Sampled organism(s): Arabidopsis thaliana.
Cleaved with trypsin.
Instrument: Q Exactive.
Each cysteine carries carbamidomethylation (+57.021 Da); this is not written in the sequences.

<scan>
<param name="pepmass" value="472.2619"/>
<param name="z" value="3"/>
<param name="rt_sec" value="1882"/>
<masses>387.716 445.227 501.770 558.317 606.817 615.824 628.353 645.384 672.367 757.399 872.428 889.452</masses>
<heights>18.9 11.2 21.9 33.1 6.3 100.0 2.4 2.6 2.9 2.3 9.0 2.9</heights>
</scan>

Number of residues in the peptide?
13 residues.

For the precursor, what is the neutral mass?
From (m/z − 1.00728) × 3 we get 1413.764 Da.

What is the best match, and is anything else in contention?
AIDLIDEAGSRVR
Match confidence: high, 99%

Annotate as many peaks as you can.
387.716 → y7²⁺
445.227 → y8²⁺
501.770 → y9²⁺
558.317 → y10²⁺
606.817 → y11-H2O²⁺
615.824 → y11²⁺
628.353 → y6-NH3
645.384 → y6
672.367 → y12²⁺
757.399 → y7-NH3
872.428 → y8-NH3
889.452 → y8

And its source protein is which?
Chaperone protein ClpC1, chloroplastic (CLPC1, Q9FI56), residues 485 to 497; the same sequence is also encoded elsewhere (other genes: 4).

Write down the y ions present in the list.
y6, y7, y8, y9, y10, y11 and y12.